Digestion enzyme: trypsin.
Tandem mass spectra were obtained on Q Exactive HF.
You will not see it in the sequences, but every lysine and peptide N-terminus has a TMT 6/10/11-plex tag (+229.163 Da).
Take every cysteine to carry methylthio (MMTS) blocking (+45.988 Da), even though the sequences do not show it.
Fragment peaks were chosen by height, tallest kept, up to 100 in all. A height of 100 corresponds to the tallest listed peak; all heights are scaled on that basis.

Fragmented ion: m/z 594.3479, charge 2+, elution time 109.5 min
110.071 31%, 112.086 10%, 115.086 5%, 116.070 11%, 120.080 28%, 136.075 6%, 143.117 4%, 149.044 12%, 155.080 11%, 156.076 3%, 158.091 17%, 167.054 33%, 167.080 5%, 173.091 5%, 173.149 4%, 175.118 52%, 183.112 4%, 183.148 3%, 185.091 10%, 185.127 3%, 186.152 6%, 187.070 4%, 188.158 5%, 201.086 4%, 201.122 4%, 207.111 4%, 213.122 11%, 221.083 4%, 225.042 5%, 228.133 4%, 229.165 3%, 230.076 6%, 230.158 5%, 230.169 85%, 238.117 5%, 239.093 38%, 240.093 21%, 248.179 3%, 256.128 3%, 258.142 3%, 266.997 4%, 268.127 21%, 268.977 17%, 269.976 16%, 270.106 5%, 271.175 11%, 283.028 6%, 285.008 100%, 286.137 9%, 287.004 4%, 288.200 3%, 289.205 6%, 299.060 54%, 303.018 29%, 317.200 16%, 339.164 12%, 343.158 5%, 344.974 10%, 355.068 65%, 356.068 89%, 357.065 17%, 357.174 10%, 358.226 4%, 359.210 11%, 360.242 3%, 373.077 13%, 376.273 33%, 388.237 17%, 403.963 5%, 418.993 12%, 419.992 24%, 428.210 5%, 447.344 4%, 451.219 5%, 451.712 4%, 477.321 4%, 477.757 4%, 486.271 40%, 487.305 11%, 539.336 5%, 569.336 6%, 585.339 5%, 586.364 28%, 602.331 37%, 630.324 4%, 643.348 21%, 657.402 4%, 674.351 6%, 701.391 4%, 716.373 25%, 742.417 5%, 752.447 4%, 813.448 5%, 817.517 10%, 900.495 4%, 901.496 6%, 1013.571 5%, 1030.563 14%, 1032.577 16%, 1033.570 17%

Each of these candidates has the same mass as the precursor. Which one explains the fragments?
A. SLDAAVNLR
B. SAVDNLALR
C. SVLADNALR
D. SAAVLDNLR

B
Number of matched b and y ions: 5 for A, 11 for B, 5 for C and 6 for D.

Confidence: 99%
Fragment matches: whole tag 230.17, y(1) 175.12, b(4) 602.33, y(5) 586.36, b(5) 716.37, y(1)-17 158.09, b(2) 388.24, b(1) 317.20, b(3) 487.31, y(2)-17 271.18, imm R-17 112.09, y(5)-17 569.34, a(1) 289.21, b(8) 1013.57, parent-18^2+ 585.34, b(7) 900.50, y(6) 701.39, y(2) 288.20, a(2) 360.24